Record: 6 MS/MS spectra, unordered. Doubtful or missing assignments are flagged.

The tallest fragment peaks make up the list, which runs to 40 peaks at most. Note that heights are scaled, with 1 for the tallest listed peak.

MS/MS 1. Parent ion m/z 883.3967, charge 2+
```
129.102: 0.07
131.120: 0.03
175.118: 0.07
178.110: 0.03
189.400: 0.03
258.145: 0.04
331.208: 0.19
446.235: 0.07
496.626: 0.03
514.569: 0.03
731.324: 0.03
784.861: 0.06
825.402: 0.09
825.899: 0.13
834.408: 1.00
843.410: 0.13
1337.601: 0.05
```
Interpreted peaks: -
Candidate peptides: no reliable match

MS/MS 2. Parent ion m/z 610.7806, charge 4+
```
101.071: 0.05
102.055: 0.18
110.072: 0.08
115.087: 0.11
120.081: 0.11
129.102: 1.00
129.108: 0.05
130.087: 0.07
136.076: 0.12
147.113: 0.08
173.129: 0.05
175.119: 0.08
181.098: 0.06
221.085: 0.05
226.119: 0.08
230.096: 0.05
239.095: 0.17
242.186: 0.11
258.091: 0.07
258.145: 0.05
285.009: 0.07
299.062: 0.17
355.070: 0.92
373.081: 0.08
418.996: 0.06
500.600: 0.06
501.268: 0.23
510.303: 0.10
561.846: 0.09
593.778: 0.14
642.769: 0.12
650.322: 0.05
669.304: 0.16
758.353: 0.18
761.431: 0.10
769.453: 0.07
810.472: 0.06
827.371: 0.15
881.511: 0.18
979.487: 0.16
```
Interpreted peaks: -
Candidate peptides: not identified

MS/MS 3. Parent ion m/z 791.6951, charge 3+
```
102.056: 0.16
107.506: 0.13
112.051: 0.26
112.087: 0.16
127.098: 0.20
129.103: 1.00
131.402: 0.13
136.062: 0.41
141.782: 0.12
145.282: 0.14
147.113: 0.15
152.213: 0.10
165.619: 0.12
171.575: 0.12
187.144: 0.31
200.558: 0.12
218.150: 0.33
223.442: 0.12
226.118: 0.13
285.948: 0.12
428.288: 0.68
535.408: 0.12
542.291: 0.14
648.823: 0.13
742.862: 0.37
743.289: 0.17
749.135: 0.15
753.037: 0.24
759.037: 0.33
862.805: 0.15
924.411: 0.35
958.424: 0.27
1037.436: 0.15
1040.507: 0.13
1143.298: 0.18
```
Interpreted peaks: -
Candidate peptides: none found

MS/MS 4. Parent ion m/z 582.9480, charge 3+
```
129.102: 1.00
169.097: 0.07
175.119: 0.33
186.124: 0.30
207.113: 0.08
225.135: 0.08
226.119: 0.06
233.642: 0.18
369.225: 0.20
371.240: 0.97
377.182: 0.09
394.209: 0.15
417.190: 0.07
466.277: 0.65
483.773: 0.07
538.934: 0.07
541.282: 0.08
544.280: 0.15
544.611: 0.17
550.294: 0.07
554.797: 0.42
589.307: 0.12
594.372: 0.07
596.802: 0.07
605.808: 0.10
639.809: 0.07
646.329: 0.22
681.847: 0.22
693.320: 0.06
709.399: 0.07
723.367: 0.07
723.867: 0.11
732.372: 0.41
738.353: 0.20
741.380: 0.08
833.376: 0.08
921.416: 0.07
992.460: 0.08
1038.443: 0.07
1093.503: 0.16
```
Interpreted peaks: -
Candidate peptides: no reliable match

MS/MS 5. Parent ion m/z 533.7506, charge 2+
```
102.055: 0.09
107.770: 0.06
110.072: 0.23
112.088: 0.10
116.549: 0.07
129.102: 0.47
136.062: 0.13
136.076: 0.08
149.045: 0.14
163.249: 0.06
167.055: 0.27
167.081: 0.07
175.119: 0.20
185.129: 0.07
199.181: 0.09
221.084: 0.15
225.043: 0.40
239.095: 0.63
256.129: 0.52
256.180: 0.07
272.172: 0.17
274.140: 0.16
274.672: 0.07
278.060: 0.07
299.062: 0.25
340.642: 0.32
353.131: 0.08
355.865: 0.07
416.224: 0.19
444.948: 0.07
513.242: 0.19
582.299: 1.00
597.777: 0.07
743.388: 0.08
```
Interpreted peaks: -
Candidate peptides: no reliable match

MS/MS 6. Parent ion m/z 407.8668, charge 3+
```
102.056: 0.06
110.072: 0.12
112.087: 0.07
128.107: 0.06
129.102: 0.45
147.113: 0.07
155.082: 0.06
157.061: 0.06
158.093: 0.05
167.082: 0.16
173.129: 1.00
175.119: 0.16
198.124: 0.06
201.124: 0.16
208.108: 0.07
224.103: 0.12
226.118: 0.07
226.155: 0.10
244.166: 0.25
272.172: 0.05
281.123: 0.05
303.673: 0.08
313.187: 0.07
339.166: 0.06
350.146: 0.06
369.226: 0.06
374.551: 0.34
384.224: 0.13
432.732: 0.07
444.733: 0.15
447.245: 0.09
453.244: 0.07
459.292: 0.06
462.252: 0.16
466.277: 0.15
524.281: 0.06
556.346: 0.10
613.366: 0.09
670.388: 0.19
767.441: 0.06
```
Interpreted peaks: 147.11 y1 | 244.17 y2 | 459.29 y4 | 556.35 y5 | 613.37 y6 | 670.39 y7 | 767.44 y8 | 384.22 y8++ | 201.12 b2 | 129.10 y1-H2O | 226.16 y2-H2O | 462.25 y10-H3PO4++ | 173.13 a2 | 155.08 internal-PG | 313.19 internal-PSK | 524.28 internal-PGGPSK
Candidate peptides:
#1 SLSS(ph)PGGPSKPK | 75%
#2 SLS(ph)SPGGPSKPK | 20%

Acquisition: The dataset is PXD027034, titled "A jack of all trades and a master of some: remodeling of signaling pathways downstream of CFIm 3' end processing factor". The sample was prepared from Homo sapiens. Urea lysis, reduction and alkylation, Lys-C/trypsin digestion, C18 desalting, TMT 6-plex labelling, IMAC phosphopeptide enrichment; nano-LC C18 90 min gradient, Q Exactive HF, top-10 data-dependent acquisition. Spectra from Q Exactive HF.